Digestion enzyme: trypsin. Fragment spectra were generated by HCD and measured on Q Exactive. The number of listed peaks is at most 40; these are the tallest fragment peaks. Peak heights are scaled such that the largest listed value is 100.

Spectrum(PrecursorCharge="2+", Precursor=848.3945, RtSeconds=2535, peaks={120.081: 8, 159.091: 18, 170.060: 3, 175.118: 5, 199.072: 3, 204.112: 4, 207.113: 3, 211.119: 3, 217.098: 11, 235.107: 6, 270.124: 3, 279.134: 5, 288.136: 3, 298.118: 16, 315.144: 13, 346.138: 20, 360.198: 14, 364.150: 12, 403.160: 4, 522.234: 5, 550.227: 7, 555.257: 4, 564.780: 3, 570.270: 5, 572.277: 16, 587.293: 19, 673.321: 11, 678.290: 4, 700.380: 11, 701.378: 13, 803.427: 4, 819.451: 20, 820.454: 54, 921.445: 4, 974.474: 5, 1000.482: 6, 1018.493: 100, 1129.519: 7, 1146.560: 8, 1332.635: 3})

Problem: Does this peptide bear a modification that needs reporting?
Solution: Nope.

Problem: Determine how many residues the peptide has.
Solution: A total of 14 residues.

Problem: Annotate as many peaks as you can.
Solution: 175.118: y1, 360.198: y3, 572.277: y5, 673.321: y6, 921.445: y8, 1018.493: y9, 1146.560: y10, 1332.635: y11, 235.107: b2, 364.150: b3, 550.227: b4, 678.290: b5, 555.257: y5-NH3, 1000.482: y9-H2O, 1129.519: y10-NH3, 564.780: y10-H2O^2, 217.098: b2-H2O, 346.138: b3-H2O, 207.113: a2, 522.234: a4, 315.144: WQ internal, 403.160: SEW internal, 120.081: immonium F, 159.091: immonium W

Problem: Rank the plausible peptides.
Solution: FSEWQPTFTPDNAR (prob. 99%)

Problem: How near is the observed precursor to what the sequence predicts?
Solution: The expected m/z is 848.3917, making the error +3.3 ppm.

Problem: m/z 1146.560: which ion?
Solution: Assignment for m/z 1146.560: y10, i.e. the last 10 residues (QPTFTPDNAR), charge 1+.

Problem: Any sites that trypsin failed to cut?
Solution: No.

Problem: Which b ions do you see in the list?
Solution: b2, b3, b4 and b5.